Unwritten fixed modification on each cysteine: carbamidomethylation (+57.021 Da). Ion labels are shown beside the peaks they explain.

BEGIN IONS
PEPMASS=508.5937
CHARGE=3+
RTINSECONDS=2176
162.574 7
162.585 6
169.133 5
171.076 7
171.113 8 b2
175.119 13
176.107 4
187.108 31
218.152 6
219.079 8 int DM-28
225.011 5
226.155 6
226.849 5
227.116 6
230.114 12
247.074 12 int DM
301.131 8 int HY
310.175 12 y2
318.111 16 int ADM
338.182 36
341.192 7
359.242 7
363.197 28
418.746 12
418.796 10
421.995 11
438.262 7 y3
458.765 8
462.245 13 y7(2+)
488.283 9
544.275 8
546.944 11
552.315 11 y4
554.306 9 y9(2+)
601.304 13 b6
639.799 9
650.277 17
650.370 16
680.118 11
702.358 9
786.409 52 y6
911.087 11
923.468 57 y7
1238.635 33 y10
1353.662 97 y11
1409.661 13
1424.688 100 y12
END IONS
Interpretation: VADMALHYANKYK
P(correct): 99%
Competing matches: none
Formula: C69H106N18O19S
Monoisotopic mass: 1522.7602 Da
Error: -0.6 ppm
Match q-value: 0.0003
Observed mass: 1522.759 Da
Residues the ladder does not order: A5-L6, Y8-A9, Y12-K13

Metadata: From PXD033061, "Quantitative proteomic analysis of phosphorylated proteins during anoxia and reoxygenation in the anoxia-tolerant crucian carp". The sample was obtained from Carassius carassius. Experimental condition: material: brain; extract: phosphopeptides (TiO2 enrichment). The proteins underwent trypsin digestion. Data were collected on Q Exactive.